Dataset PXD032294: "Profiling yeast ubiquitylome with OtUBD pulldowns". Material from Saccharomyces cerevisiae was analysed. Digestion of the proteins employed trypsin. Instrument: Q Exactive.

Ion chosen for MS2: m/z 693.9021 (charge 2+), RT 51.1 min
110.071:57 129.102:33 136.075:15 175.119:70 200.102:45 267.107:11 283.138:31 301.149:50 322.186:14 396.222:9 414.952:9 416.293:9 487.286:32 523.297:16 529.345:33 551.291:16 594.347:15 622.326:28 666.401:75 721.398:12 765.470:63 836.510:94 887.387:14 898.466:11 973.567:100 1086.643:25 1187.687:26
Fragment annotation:
- immonium H, 110.071
- y1+, 175.119
- b2+, 200.102
- b3-H2O+, 283.138
- b3+, 301.149
- internal LHA, 322.186
- b4-H2O+, 396.222
- y9++, 487.286
- a5+, 523.297
- y5+, 529.345
- b5+, 551.291
- y11++, 594.347
- b6+, 622.326
- y6+, 666.401
- b7+, 721.398
- y7+, 765.470
- y8+, 836.510
- y9+, 973.567
- y10+, 1086.643
- y11+, 1187.687
Putative IDs: {"AQTLHAVHGVVVR": 0.99}
Modified residues: none | Intensity explained: 89% | Backbone bonds with an ion: 8 of 12 | From protein: Uncharacterized membrane protein YDR090C (YDR090C, Q03193) | Location: 287-299 | Stretches of unproven order: A1-Q2, G9-V12